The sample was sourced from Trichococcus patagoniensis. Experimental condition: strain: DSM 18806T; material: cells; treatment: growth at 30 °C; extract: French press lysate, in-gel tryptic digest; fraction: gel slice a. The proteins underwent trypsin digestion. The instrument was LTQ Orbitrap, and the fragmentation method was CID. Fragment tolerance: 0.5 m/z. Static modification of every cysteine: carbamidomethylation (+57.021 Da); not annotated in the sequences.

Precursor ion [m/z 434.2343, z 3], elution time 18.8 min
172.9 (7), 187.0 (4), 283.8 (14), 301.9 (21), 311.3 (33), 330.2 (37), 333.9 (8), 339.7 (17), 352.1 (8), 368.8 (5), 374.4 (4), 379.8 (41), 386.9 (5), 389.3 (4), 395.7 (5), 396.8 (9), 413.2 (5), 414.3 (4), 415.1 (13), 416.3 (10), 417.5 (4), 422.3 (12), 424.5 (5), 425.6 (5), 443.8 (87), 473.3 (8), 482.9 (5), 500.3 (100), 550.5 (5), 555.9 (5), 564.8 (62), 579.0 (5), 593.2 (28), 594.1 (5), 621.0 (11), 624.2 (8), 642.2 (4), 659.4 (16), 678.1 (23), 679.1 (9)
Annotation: 374.4 (y3), 473.3 (y4), 659.4 (y6), 330.2 (y6^2), 379.8 (y7^2), 443.8 (y8^2), 500.3 (y9^2), 333.9 (y9^3), 564.8 (y10^2), 593.2 (y11^2), 172.9 (b2), 415.1 (b4), 642.2 (b6), 624.2 (b6-H2O), 301.9 (b3 or y5^2)
Candidate: N[+0.9840]GEIQVGEVAKR [confident]
Modified residues: deamidation on N1; Molecular formula: C54H93N17O20; Calculated monoisotopic mass: 1299.6783 Da; Precursor mass error: +2.1 ppm; Share of listed intensity explained: 67%; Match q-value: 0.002; Protein match: Chaperone protein DnaK (dnaK, A0A2T5ILN3); Measured neutral mass: 1299.681 Da